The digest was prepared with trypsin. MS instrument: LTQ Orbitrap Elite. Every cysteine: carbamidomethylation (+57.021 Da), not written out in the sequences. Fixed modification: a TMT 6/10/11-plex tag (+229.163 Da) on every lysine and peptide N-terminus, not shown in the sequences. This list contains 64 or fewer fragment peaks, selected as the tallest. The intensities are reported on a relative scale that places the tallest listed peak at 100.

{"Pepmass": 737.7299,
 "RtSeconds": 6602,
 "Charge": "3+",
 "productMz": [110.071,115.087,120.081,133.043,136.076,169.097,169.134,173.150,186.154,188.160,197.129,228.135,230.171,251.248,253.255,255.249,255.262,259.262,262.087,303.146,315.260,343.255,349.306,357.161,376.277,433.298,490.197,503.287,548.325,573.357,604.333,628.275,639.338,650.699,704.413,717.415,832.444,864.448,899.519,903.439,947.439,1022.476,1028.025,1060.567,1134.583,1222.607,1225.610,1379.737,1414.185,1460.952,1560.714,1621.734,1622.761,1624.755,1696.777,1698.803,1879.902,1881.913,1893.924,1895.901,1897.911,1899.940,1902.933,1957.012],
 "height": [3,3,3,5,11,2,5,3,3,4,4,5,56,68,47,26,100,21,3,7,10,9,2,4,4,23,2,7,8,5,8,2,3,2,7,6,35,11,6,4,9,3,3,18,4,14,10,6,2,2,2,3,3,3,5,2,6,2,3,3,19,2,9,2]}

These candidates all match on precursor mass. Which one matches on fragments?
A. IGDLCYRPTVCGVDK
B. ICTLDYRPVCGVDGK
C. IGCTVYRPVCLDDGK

B, ICTLDYRPVCGVDGK. The matched b and y ions number 2 for A, 12 for B and 5 for C.

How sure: 99%
Ion assignments:
230.171 → tag ion
832.444 → b5+
433.298 → y2+
1060.567 → y8+
864.448 → y6+
136.076 → imm(Y)
315.260 → a1+
343.255 → b1+
548.325 → y3+
604.333 → b3+
704.413 → y5+
503.287 → b2+
1379.737 → y10+
717.415 → b4+
133.043 → imm(C(cam))
376.277 → y1+
1134.583 → b7-NH3+
357.161 → internal PVC
490.197 → internal CTLD
628.275 → internal PVCGVD